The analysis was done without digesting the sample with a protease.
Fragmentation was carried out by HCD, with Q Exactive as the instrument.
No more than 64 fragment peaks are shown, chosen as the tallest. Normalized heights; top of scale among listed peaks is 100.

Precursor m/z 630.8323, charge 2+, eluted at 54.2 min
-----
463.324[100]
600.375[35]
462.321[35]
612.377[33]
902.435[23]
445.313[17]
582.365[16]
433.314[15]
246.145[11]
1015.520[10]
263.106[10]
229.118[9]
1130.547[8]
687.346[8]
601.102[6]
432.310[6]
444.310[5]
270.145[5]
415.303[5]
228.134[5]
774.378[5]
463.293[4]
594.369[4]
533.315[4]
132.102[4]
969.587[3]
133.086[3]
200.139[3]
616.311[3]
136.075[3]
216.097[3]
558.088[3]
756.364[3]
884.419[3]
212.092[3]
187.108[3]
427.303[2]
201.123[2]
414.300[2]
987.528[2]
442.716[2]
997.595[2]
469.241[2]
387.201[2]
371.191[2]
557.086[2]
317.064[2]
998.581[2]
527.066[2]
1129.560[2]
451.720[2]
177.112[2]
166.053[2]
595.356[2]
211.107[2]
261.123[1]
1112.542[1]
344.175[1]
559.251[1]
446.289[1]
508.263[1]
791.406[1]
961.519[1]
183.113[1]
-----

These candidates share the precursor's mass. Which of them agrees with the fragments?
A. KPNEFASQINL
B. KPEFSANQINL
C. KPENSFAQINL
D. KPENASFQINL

Option A: KPNEFASQINL. b and y ions with a match: 12 for A, 8 for B, 9 for C and 9 for D.

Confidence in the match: 99%
Explained peaks: 132.102 (y1); 228.134 (y2-H2O); 229.118 (y2-NH3); 246.145 (y2); 344.175 (b6 2+); 442.716 (b8-H2O 2+); 451.720 (b8 2+); 469.241 (b4); 508.263 (b9 2+); 616.311 (b5); 687.346 (b6); 756.364 (b7-H2O); 774.378 (b7); 884.419 (b8-H2O); 902.435 (b8); 987.528 (a9); 1015.520 (b9); 1112.542 (b10-NH3); 1129.560 (b10)